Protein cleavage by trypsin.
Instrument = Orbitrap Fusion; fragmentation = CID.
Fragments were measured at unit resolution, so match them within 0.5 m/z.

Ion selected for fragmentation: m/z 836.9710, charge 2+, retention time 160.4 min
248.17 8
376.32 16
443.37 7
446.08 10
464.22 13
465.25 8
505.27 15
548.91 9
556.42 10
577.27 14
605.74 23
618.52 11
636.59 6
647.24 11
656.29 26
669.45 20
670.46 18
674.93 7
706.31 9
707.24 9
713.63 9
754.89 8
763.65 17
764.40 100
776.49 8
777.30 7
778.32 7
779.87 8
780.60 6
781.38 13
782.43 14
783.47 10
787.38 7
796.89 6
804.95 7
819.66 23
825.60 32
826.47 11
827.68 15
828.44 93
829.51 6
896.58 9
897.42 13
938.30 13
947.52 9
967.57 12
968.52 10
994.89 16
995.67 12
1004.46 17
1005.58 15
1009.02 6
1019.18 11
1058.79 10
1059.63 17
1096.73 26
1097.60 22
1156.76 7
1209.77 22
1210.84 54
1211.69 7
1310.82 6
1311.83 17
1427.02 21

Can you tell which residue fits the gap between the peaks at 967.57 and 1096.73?
The residue matching the gap of 129.16 is glutamate (E), residue mass 129.04.

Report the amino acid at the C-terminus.
Glutamine, symbol Q.

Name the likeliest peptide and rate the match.
[+229.1629]-NVLINLAEITDTQ
Certainty: high, 99%

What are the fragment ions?
- 248.17: y2
- 464.22: y4
- 577.27: y5
- 706.31: y6
- 1004.46: y9
- 443.37: b2
- 556.42: b3
- 669.45: b4
- 783.47: b5
- 896.58: b6
- 967.57: b7
- 1096.73: b8
- 1209.77: b9
- 1310.82: b10
- 828.44: prec-H2O^2
- 1097.60: b8 iso1